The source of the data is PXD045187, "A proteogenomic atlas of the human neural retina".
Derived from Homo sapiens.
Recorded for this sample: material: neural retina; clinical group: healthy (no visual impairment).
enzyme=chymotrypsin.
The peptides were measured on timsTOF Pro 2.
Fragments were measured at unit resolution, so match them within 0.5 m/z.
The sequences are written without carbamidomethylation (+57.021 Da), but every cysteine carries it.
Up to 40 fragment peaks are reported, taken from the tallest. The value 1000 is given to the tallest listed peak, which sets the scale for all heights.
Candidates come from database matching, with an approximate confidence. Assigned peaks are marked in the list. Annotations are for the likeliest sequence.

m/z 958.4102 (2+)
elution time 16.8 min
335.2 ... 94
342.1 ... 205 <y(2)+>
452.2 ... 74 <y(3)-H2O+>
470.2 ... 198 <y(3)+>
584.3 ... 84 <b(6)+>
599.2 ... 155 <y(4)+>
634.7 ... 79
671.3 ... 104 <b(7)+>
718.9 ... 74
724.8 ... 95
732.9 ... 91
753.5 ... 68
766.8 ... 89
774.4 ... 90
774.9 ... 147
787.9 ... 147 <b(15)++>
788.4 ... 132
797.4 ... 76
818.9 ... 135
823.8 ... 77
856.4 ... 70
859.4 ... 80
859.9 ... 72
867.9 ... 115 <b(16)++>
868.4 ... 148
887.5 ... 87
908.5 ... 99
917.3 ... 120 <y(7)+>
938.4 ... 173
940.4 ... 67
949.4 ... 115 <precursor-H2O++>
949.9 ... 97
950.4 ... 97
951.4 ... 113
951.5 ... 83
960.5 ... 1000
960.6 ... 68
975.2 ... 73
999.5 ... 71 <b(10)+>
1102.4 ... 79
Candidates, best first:
- ALSNPTSKAECSAEQCY | 90%
Mods: only the fixed ones
Molecular formula: C77H122N22O31S2
Calculated mass: 1914.8088 Da
Intensity explained: 28%
Backbone bonds with an ion: 7 of 16
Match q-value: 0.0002
From protein: NADP-dependent malic enzyme (ME1, P48163)
Protein positions: 405-421
Taxon: Homo sapiens
Stretches of unproven order: A1-T6, K8-E10, C11-A13